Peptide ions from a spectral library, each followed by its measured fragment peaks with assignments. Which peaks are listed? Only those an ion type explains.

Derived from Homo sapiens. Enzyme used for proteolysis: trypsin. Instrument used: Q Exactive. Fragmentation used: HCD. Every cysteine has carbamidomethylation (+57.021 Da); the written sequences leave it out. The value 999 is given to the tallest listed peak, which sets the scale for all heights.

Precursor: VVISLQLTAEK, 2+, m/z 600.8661
129.10 (rel. 89) = y1-H2O
130.09 (rel. 40) = y1-NH3
147.11 (rel. 55) = y1
171.15 (rel. 999) = a2
173.13 (rel. 116) = int(IS-CO)
199.15 (rel. 684) = b2
201.12 (rel. 153) = int(IS)
242.15 (rel. 106) = int(LQ)
258.15 (rel. 132) = y2-H2O
276.16 (rel. 66) = y2
312.23 (rel. 54) = b3
329.18 (rel. 140) = y3-H2O
347.19 (rel. 145) = y3
381.25 (rel. 57) = b4-H2O
399.26 (rel. 35) = b4
442.27 (rel. 109) = int(ISLQ)
448.24 (rel. 314) = y4
543.32 (rel. 57) = y5-H2O
561.33 (rel. 217) = y5
671.38 (rel. 44) = y6-H2O
672.36 (rel. 108) = y6-NH3
689.39 (rel. 206) = y6
802.47 (rel. 248) = y7
889.50 (rel. 755) = y8
984.58 (rel. 53) = y9-H2O
1002.59 (rel. 774) = y9
1101.67 (rel. 61) = y10
Confidence: secure

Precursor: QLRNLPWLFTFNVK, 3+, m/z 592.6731
129.10 (rel. 239) = y1-H2O
147.11 (rel. 246) = y1
159.09 (rel. 332) = imm W
221.13 (rel. 158) = int(FT-CO)
246.18 (rel. 176) = y2
249.12 (rel. 232) = int(FT)
256.15 (rel. 257) = int(PW-CO)
262.12 (rel. 198) = int(FN)
284.14 (rel. 300) = int(PW)
360.23 (rel. 341) = y3
361.72 (rel. 251) = b6 2+
363.17 (rel. 240) = int(TFN)
446.25 (rel. 166) = b7-NH3 2+
454.76 (rel. 157) = b7 2+
495.27 (rel. 252) = b4-NH3
507.30 (rel. 356) = y4
512.30 (rel. 334) = b4
597.39 (rel. 382) = a5
608.34 (rel. 931) = y5
625.38 (rel. 577) = b5
755.41 (rel. 999) = y6
868.50 (rel. 364) = y7
880.51 (rel. 342) = a7
891.48 (rel. 166) = b7-NH3
908.51 (rel. 459) = b7
Confidence: secure